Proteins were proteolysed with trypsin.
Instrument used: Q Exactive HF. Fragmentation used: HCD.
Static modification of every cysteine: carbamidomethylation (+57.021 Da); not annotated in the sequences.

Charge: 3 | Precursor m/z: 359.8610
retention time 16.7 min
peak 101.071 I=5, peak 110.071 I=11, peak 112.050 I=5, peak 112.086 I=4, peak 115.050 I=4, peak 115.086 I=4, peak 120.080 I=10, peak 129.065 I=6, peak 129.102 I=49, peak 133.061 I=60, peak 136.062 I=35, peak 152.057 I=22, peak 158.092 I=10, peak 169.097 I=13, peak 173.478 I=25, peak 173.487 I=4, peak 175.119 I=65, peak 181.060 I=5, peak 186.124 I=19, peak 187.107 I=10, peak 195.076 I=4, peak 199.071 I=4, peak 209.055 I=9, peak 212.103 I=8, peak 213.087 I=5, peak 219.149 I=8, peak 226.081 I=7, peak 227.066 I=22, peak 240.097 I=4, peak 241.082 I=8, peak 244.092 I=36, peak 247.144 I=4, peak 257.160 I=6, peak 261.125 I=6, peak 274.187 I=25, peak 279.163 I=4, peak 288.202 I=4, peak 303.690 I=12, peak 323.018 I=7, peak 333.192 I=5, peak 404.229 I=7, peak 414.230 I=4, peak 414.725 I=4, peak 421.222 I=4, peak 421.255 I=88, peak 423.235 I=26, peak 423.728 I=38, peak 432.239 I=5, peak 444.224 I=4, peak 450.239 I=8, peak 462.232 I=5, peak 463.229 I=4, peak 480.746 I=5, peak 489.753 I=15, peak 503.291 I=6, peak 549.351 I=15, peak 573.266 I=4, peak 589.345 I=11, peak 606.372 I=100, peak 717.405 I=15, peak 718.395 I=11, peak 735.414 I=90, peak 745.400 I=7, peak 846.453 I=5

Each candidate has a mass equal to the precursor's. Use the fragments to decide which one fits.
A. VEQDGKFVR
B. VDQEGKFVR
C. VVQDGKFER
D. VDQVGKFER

Best fit: B

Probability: 0.99
Annotation: 606.372 [y5]; 735.414 [y6]; 421.255 [y3]; 175.119 [y1]; 423.728 [y7-NH3++]; 244.092 [internal DQ]; 423.235 [y7-H2O++]; 274.187 [y2]; 186.124 [internal GK]; 489.753 [y8++]; 717.405 [y6-H2O]; 549.351 [y4]; 303.690 [y5++]; 589.345 [y5-NH3]; 158.092 [y1-NH3]; 187.107 [a2]; 120.080 [imm F]; 219.149 [internal FV-CO]; 404.229 [y3-NH3]; 257.160 [y2-NH3]; 462.232 [internal EGKF]; 480.746 [y8-H2O++]; 101.071 [imm Q]; 846.453 [y7-NH3]; 333.192 [internal GKF]; 432.239 [y7++]; 247.144 [internal FV]; 112.086 [imm R-NH3]